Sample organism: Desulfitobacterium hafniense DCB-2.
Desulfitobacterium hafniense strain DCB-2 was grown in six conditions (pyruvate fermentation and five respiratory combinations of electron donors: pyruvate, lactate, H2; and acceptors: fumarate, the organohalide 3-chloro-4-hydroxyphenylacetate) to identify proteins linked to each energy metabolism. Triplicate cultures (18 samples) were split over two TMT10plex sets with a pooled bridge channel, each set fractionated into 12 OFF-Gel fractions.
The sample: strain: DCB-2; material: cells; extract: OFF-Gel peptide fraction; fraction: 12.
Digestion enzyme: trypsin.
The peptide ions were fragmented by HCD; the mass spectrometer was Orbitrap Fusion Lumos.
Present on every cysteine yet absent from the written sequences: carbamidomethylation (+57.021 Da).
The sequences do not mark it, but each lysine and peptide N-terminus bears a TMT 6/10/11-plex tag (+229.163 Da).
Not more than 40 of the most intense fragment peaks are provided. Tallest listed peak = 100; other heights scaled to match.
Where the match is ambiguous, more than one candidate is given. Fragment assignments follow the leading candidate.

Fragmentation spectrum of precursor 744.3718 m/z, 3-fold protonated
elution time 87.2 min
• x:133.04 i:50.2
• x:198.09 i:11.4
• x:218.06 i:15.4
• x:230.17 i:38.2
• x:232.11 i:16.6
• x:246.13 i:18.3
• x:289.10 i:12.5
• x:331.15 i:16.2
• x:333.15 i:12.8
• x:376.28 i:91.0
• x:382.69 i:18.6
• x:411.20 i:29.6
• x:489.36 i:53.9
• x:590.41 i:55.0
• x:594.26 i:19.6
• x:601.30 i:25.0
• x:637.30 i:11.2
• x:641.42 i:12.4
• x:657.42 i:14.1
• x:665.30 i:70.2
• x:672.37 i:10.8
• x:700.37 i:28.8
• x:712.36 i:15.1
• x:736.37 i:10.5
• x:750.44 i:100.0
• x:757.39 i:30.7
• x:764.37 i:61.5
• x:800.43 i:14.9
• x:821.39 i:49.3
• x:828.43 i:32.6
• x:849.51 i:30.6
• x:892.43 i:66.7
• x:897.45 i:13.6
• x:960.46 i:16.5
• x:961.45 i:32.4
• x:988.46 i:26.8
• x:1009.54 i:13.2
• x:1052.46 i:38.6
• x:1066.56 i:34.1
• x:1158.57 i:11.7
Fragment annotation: {"376.28": "y1", "489.36": "y2", "590.41": "y3", "750.44": "y4", "849.51": "y5", "1009.54": "y6", "1066.56": "y7", "594.26": "b3", "665.30": "b4", "764.37": "b5", "821.39": "b6", "892.43": "b7", "1052.46": "b8", "601.30": "b4-CH4SO", "700.37": "b5-CH4SO", "757.39": "b6-CH4SO", "828.43": "b7-CH4SO", "988.46": "b8-CH4SO", "1158.57": "b10-CH4SO", "637.30": "a4", "736.37": "a5", "218.06": "internal-GC", "289.10": "internal-GCA", "331.15": "internal-CAV", "133.04": "immonium C(cam)", "230.17": "intact tag"}
Peptide: M(+15.99)GCAVGACLGCVCTLK [secure]
Formula: C85[13C]8H161N23[15N]2O27S5
Monoisotopic mass: 2230.0806 Da
Error: +5.8 ppm
Explained intensity: 81%
Cleavages seen: 13 of 15
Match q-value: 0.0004
Protein: Oxidoreductase FAD/NAD(P)-binding domain protein (Dhaf_4015, B8FT09)
Residues: 228-243
Organism: Desulfitobacterium hafniense
Precursor neutral mass: 2230.094 Da
Residues whose order the peaks leave open: M1-C3